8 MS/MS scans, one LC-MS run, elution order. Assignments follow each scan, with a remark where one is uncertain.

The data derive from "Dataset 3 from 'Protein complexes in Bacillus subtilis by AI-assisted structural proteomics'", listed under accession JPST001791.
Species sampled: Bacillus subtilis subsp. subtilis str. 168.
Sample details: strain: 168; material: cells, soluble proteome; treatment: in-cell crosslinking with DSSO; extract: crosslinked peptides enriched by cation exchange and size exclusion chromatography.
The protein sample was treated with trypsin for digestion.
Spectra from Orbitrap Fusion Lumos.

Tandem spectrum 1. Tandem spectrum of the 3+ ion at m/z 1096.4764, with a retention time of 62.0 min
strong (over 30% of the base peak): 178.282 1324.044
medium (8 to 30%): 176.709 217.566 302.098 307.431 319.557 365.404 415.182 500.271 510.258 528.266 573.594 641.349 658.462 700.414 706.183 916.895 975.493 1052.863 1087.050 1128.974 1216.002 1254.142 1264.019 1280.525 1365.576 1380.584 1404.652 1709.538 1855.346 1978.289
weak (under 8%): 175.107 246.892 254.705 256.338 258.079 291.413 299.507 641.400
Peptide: DADLLISEC[+71.0371]NFYADQDGTSAGHM[+15.9949]NSLEAGR
Est. probability: 90%
Taxon: Bacillus subtilis
Assignments:
* 302.098 = b3
* 415.182 = b4
* 500.271 = a5
* 510.258 = b5-H2O
* 528.266 = b5
* 641.349 = b6
* 916.895 = y18^2
* 1128.974 = y21^2
* 1216.002 = y22^2
* 1280.525 = y23^2
* 1324.044 = y24^2
* 1380.584 = y25^2

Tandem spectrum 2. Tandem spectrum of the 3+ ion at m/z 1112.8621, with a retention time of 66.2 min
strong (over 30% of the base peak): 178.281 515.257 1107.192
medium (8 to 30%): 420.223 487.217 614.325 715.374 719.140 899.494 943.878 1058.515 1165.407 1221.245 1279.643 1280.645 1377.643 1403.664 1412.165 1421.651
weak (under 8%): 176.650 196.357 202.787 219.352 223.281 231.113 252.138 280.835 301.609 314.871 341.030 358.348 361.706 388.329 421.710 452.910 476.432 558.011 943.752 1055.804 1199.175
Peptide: QFVELQHDYNSYFC[+71.0371]IVDQHAITVPQDR
Est. probability: 60%
Assignments:
* 487.217 = b4-NH3
* 515.257 = y4
* 614.325 = y5
* 715.374 = y6
* 899.494 = y8
* 1107.192 = p-NH3^3
* 1279.643 = y11
* 1280.645 = y11 M+1

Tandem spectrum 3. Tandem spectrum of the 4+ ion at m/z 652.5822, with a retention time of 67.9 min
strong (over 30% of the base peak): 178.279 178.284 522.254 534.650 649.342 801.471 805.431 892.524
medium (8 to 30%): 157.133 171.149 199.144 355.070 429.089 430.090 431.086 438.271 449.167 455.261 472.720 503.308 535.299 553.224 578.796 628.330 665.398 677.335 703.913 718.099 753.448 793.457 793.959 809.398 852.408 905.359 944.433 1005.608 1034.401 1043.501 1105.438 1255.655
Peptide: TELKNDENVLVFGEDVGVNGGVFR
Est. probability: 90%
Elemental formula: C114H179N31O39
Precursor error: +0.8 ppm
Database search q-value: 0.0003
Taxon: Bacillus subtilis
Assignments:
* 449.167 = int FGED
* 472.720 = b8^2
* 522.254 = b9^2
* 535.299 = y5
* 578.796 = b10^2
* 628.330 = b11^2
* 649.342 = y6
* 805.431 = y8
* 852.408 = b15^2
* 944.433 = b8
* 1043.501 = b9
* 1255.655 = b11

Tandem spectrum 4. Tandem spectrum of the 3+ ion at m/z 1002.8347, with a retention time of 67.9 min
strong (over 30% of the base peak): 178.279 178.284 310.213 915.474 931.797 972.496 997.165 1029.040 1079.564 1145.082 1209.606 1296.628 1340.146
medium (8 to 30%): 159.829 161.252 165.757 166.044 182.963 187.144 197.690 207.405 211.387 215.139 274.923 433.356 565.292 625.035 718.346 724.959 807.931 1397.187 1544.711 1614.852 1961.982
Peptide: LTLSC[+71.0371]EMTINSQGQVTEHEIFQSVIK
Est. probability: 90%
Taxon: Bacillus subtilis
Assignments:
* 187.144 = a2
* 215.139 = b2
* 310.213 = b3-H2O
* 718.346 = b6
* 807.931 = y14^2
* 915.474 = y16^2
* 972.496 = y17^2
* 997.165 = p-NH3^3
* 1029.040 = y18^2
* 1079.564 = y19^2
* 1145.082 = y20^2
* 1209.606 = y21^2
* 1296.628 = y22^2
* 1340.146 = y23^2
* 1614.852 = y14

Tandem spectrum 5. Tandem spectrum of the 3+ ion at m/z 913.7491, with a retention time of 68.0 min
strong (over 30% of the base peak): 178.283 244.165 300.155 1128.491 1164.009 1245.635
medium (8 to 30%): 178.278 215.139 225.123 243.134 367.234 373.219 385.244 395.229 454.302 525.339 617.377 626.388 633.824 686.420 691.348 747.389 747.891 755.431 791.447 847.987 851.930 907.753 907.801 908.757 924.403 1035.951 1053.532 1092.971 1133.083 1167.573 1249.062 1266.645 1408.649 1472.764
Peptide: ELGIAANAMEALC[+71.0371]DQKDEM[+15.9949]EMIAR
Est. probability: 45%
Alternative assignments: ELGIAANAMEALC[+71.0371]DQKDEMEM[+15.9949]IAR [25%]; ELGIAANAM[+15.9949]EALC[+71.0371]DQKDEMEMIAR [20%]
Taxon: Bacillus subtilis
Assignments for the leading candidate:
* 215.139 = a2
* 225.123 = b2-H2O
* 243.134 = b2
* 300.155 = b3
* 395.229 = b4-H2O
* 907.753 = p-H2O^3
* 1035.951 = y17^2
* 1092.971 = y18^2
* 1128.491 = y19^2
* 1164.009 = y20^2
* 1167.573 = b12-NH3
* 1249.062 = y22^2

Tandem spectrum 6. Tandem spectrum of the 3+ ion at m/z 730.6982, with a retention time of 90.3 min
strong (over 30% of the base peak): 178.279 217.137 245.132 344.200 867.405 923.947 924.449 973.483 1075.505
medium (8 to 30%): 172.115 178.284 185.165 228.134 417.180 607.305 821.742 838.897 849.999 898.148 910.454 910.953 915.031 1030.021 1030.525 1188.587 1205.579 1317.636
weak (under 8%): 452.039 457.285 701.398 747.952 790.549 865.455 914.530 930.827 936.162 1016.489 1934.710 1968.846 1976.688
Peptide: MLVLGDMLELGDLEETFHK
Est. probability: 90%
Elemental formula: C97H156N22O31S2
Precursor error: -0.9 ppm
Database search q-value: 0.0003
Taxon: Bacillus subtilis
Assignments:
* 217.137 = a2
* 245.132 = b2
* 344.200 = b3
* 417.180 = int LGDM
* 457.285 = b4
* 838.897 = y14^2
* 867.405 = y15^2
* 923.947 = y16^2
* 924.449 = y16^2 M+1
* 973.483 = y17^2
* 1030.021 = y18^2
* 1030.525 = y18^2 M+1
* 1075.505 = y9
* 1188.587 = y10
* 1317.636 = y11

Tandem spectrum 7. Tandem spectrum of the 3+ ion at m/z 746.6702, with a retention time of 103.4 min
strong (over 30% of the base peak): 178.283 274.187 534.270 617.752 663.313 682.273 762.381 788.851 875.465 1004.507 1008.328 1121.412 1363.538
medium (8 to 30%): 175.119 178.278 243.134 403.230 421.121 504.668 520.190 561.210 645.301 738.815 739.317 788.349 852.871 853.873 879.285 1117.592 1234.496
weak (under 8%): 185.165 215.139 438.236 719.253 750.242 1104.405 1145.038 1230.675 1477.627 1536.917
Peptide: C[+71.0371]DMVDDEELLELVEMEVR
Est. probability: 90%
Taxon: Bacillus subtilis
Assignments:
* 175.119 = y1
* 215.139 = int EL-CO
* 243.134 = int EL
* 274.187 = y2
* 403.230 = y3
* 421.121 = b3
* 438.236 = y7^2
* 520.190 = b4
* 534.270 = y4
* 645.301 = y5-H2O
* 663.313 = y5
* 750.242 = b6
* 762.381 = y6
* 875.465 = y7
* 879.285 = b7
* 1004.507 = y8
* 1008.328 = b8
* 1117.592 = y9
* 1121.412 = b9
* 1230.675 = y10
* 1234.496 = b10
* 1363.538 = b11

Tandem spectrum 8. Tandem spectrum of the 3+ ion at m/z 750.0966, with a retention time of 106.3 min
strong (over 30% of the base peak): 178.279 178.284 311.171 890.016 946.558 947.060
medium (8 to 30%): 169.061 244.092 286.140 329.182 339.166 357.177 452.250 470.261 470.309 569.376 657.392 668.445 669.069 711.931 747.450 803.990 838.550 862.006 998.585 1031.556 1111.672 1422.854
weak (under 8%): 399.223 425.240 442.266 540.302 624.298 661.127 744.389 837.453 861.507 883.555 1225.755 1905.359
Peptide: EGGILGDLAPTLLDLLGVEKPK
Est. probability: 99%
Elemental formula: C102H174N24O32
Precursor error: -2.1 ppm
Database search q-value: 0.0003
Taxon: Bacillus subtilis
Assignments:
* 169.061 = b2-H2O
* 244.092 = b3
* 286.140 = int LGD
* 329.182 = a4
* 339.166 = b4-H2O
* 357.177 = b4
* 399.223 = int ILGD
* 442.266 = a5
* 452.250 = b5-H2O
* 470.261 = b5
* 540.302 = int PTLLD
* 624.298 = b7-H2O
* 657.392 = y6
* 669.069 = y19^3
* 711.931 = y13^2
* 747.450 = y14^2
* 803.990 = y15^2
* 861.507 = y16^2
* 883.555 = y8
* 890.016 = y17^2
* 946.558 = y18^2
* 947.060 = y18^2 M+1
* 998.585 = y9
* 1111.672 = y10
* 1422.854 = y13